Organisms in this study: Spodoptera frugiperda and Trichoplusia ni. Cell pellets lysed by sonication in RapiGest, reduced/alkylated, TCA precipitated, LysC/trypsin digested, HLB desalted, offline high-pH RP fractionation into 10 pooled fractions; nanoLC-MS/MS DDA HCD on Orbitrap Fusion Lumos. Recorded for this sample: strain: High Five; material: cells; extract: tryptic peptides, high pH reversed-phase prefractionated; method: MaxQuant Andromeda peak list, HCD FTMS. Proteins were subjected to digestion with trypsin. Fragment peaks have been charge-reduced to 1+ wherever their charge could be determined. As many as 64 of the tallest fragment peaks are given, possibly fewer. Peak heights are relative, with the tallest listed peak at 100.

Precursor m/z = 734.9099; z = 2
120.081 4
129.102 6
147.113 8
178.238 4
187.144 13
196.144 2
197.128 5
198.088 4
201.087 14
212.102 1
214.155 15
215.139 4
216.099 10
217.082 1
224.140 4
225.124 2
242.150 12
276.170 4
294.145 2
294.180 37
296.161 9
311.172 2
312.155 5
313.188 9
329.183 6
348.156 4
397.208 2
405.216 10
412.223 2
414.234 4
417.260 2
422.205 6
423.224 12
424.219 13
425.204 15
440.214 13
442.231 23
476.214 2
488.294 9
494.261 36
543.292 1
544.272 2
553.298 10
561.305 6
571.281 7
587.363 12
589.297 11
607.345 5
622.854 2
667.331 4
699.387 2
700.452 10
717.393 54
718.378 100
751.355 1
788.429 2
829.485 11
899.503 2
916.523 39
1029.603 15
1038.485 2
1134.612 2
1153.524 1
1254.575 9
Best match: [Gln->pyro-Glu]-QISQLSEIVANRK (secure)
Elemental formula: C63H109N19O21 | Monoisotopic mass: 1467.8045 Da | Share of listed intensity explained: 26% | Source protein: Trafficking protein particle complex subunit 8 (LOC113496471, A0A7E5VT83) | Residues: 368-380 | Measured neutral mass: 1467.805 Da
Assigned peaks:
120.081 4 n/a
129.102 6 y1-H2O
147.113 8 y1
178.238 4 n/a
187.144 13 n/a
196.144 2 n/a
197.128 5 a2
198.088 4 n/a
201.087 14 n/a
212.102 1 n/a
214.155 15 n/a
215.139 4 n/a
216.099 10 n/a
217.082 1 n/a
224.140 4 n/a
225.124 2 b2
242.150 12 n/a
276.170 4 n/a
294.145 2 b3-H2O
294.180 37 n/a
296.161 9 n/a
311.172 2 int. ISQ-H2O
312.155 5 b3
313.188 9 n/a
329.183 6 int. ISQ
348.156 4 n/a
397.208 2 n/a
405.216 10 n/a
412.223 2 n/a
414.234 4 n/a
417.260 2 y3
422.205 6 b4-H2O
423.224 12 n/a
424.219 13 n/a
425.204 15 n/a
440.214 13 b4
442.231 23 n/a
476.214 2 n/a
488.294 9 y4
494.261 36 n/a
543.292 1 n/a
544.272 2 n/a
553.298 10 b5
561.305 6 n/a
571.281 7 n/a
587.363 12 y5
589.297 11 n/a
607.345 5 n/a
622.854 2 y11++
667.331 4 n/a
699.387 2 n/a
700.452 10 y6
717.393 54 n/a
718.378 100 n/a
751.355 1 b7-H2O
788.429 2 n/a
829.485 11 y7
899.503 2 y8-NH3
916.523 39 y8
1029.603 15 y9
1038.485 2 n/a
1134.612 2 n/a
1153.524 1 n/a
1254.575 9 n/a